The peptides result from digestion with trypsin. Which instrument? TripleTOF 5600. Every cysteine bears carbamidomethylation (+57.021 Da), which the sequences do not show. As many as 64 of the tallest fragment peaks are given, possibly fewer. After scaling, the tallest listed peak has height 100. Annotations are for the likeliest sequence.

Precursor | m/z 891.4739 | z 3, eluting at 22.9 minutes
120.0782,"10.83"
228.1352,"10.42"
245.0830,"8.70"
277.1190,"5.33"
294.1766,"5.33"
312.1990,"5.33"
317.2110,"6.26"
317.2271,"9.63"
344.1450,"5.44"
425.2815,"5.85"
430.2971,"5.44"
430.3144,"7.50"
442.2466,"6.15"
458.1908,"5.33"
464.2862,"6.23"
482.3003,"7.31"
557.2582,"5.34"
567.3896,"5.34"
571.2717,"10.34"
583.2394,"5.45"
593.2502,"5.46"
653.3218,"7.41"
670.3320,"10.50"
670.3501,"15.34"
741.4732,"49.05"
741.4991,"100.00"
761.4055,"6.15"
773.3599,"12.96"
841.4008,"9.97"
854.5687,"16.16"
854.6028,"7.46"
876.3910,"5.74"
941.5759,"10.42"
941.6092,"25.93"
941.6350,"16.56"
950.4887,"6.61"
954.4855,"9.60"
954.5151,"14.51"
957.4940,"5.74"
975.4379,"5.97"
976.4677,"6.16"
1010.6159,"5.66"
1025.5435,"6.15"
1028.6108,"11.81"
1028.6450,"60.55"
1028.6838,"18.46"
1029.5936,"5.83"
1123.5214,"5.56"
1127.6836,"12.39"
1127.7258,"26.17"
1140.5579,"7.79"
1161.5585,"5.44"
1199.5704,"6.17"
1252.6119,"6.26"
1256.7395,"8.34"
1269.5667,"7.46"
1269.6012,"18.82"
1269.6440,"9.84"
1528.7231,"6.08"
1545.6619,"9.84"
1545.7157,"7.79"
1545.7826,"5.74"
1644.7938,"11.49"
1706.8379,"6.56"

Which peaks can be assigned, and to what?
741.50 [y7+] | 1028.65 [y10+] | 941.61 [y9+] | 1269.60 [b12+] | 854.57 [y8+] | 1127.68 [y11+] | 1644.79 [b15+] | 120.08 [F immonium] | 670.33 [b6+] | 228.14 [b2+] | 571.27 [b5+] | 841.40 [b8+] | 954.49 [b9+] | 1256.74 [y12+] | 1140.56 [b11+] | 1545.72 [b14+] | 653.32 [b6-NH3+] | 482.30 [int(PTIIG)] | 1025.54 [b10+] | 1010.62 [y10-H2O+] | 1123.52 [b11-NH3+] | 344.15 [int(VDE)] | 430.30 [y4+] | 277.12 [int(EF)] | 458.19 [int(NVDE)]

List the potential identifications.
INVDEVGNLADEFEVSSIPTIIGIK
Conf.: very strong

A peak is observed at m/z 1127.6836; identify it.
Identity of m/z 1127.6836: y11+ - the last 11 residues (VSSIPTIIGIK), charge 1+.